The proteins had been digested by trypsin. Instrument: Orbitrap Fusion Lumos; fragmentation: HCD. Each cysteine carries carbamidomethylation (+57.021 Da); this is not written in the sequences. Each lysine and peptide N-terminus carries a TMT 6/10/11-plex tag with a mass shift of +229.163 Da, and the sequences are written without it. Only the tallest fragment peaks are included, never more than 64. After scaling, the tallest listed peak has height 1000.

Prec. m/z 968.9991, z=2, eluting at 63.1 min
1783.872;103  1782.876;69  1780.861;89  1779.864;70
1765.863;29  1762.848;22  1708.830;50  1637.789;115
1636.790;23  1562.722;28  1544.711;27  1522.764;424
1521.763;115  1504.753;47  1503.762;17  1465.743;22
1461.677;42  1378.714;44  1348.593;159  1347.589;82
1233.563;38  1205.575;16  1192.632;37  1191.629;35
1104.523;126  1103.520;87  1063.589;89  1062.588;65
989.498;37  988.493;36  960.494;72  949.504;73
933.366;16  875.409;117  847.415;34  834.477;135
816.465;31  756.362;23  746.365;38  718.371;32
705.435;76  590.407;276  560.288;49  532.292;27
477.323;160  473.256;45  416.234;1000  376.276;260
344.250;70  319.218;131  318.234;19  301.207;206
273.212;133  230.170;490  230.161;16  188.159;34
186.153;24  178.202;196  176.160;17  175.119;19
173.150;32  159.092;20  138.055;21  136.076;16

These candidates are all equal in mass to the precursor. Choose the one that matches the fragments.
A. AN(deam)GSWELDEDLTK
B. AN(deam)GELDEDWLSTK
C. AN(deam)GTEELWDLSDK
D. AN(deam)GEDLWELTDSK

Choice A, AN(deam)GSWELDEDLTK. Ion matches (b and y): 19 for A, 7 for B, 6 for C and 6 for D.

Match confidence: confident
Assignments: y1 = 376.28 | y2 = 477.32 | y3 = 590.41 | y4 = 705.44 | y5 = 834.48 | y6 = 949.50 | y7 = 1062.59 | y8 = 1191.63 | y11 = 1521.76 | y12 = 1636.79 | b1 = 301.21 | b2 = 416.23 | b3 = 473.26 | b4 = 560.29 | b5 = 746.37 | b6 = 875.41 | b7 = 988.49 | b8 = 1103.52 | b10 = 1347.59 | y5-H2O = 816.47 | y11-H2O = 1503.76 | a1 = 273.21 | a4 = 532.29 | a5 = 718.37 | a6 = 847.42 | prec-NH3 2+ = 960.49 | imm. W = 159.09 | tag ion = 230.17 | b7 isotope = 989.50 | y8 isotope = 1192.63